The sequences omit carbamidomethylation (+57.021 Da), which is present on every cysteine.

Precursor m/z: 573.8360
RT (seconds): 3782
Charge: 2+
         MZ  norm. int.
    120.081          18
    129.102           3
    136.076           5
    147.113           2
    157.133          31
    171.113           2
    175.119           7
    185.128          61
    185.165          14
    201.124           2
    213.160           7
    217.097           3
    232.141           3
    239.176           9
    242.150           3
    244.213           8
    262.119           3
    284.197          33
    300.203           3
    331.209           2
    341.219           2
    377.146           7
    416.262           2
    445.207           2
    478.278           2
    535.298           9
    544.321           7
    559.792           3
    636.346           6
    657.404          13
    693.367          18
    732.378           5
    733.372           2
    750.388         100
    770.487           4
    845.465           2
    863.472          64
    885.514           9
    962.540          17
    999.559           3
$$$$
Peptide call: ALVLGGTGFVGR (99%)
PTMs: none
Molecular formula: C52H87N15O14
Calculated mass: 1145.6557 Da
Explained intensity: 81%
Backbone bonds with an ion: 10 of 11
Source protein: NAD-dependent epimerase/dehydratase domain-containing protein (EHI_098800, C4M882)
Location: 3-14
Order not fixed by the main ion series: A1-L2
Fragment matches: y1 175.12, y2 232.14, y3 331.21, y4 478.28, y5 535.30, y6 636.35, y7 693.37, y8 750.39, y9 863.47, y10 962.54, b2 185.13, b3 284.20, y8-18 732.38, y9-18 845.47, a2 157.13, internal LG 171.11, internal LV-28 185.17, internal LV 213.16, immonium F 120.08

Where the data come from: The sample under study is from Entamoeba histolytica HM-1:IMSS. Sample details: strain: HM-1:IMSS; material: trophozoites; genotype: HA-EhRacM overexpression; treatment: DSP crosslinking; medium: BIS medium; extract: anti-HA co-immunoprecipitation eluate. Digestion was done with trypsin. The measurements were made on Orbitrap Fusion Lumos.